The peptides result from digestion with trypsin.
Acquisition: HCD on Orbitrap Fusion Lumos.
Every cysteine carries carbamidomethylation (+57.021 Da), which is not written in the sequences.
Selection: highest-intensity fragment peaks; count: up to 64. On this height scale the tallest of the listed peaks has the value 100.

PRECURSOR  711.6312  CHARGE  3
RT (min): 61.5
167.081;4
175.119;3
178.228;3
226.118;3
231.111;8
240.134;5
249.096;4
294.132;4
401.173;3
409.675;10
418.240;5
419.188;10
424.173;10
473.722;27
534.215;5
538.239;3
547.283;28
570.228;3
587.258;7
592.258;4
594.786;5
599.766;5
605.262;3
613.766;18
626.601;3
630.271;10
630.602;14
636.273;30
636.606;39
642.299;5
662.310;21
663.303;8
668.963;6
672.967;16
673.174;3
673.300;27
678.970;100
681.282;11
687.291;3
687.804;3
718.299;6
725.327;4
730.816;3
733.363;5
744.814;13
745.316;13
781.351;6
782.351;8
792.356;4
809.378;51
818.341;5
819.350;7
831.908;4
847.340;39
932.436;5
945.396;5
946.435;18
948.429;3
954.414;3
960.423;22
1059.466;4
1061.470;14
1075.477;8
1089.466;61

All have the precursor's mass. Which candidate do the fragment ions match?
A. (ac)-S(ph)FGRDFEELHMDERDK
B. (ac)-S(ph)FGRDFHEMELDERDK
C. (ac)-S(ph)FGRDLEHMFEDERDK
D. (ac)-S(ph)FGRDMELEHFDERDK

D. Totals of matched b and y ions: 4 for A, 4 for B, 4 for C and 9 for D.

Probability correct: 99%
Peaks accounted for: 418.240: y3 +RDK | 547.283: y4 +E | 662.310: y5 +D | 809.378: y6 +F | 946.435: y7 +H | 473.722: y7^2 | 1075.477: y8 +E | 538.239: y8^2 | 594.786: y9^2 +L | 792.356: y6-NH3 | 587.258: b5-H3PO4 | 294.132: b5-H3PO4^2 | 718.299: b6-H3PO4 | 847.340: b7-H3PO4 | 424.173: b7-H3PO4^2 | 960.423: b8-H3PO4 | 1089.466: b9-H3PO4 | 613.766: b10-H3PO4^2 | 744.814: b12-H3PO4^2 | 678.970: p-H3PO4^3 | 745.316: b12-H3PO4^2 isotope